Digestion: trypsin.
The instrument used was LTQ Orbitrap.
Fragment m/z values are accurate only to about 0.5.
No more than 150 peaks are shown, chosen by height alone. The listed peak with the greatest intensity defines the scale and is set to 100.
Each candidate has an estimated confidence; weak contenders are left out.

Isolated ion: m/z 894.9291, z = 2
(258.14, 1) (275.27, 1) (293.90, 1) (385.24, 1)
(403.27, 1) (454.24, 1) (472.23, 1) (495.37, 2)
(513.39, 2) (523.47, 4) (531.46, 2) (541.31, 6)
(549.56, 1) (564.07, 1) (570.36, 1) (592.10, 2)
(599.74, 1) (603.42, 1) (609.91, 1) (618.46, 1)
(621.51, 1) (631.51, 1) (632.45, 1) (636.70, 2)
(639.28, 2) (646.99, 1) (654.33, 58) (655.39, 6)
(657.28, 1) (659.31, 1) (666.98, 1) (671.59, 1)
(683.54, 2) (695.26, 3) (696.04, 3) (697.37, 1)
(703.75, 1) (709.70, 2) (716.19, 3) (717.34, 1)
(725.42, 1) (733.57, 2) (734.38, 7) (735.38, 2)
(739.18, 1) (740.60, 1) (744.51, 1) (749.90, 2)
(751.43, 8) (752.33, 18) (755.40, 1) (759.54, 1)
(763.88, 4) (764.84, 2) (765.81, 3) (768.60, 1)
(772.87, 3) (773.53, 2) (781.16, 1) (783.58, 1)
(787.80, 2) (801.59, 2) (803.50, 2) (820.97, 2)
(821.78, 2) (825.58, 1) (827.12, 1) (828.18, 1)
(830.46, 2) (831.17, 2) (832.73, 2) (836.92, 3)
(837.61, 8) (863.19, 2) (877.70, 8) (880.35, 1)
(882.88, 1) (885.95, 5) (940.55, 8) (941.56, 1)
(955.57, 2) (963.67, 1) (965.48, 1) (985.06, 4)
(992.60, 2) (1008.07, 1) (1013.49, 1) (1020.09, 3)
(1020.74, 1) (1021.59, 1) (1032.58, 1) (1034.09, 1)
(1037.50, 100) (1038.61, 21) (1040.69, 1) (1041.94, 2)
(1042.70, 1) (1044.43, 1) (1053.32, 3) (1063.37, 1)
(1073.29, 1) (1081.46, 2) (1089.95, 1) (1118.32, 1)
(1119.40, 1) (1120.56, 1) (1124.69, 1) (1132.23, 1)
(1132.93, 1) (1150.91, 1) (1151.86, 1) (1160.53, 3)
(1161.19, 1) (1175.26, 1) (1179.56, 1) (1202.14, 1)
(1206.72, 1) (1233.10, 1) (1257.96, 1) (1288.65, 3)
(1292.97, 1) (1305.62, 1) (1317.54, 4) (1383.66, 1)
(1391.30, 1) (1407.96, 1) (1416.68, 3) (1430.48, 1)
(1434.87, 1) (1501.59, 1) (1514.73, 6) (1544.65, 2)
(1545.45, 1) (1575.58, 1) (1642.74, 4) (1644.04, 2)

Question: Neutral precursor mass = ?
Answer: Using (m/z − 1.00728) × 2, the mass is 1787.844 Da.

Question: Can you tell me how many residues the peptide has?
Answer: It has 16 residues.

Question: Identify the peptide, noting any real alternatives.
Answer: LTSGLS(ph)LPPPSQQQQQ, 98%

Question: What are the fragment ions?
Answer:
940.55  y8
1037.50  y9 +P
1317.54  y11 +S(ph)L
639.28  b6
752.33  b7 +L
1514.73  b14
1642.74  b15 +Q
541.31  b6-H3PO4
654.33  b7-H3PO4
734.38  b7-H2O
751.43  b8-H3PO4
1032.58  b11-H3PO4
1160.53  b12-H3PO4
1288.65  b13-H3PO4
1416.68  b14-H3PO4
885.95  precursor-H2O++
655.39  b7-H3PO4 isotope
735.38  b7-H2O isotope
941.56  y8 isotope
1038.61  y9 isotope

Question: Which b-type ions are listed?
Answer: b6, b7, b14 and b15.

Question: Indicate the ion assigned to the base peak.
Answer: Ion: y9. m/z: 1037.50. Corresponds to the last 9 residues (PPPSQQQQQ), charge 1+.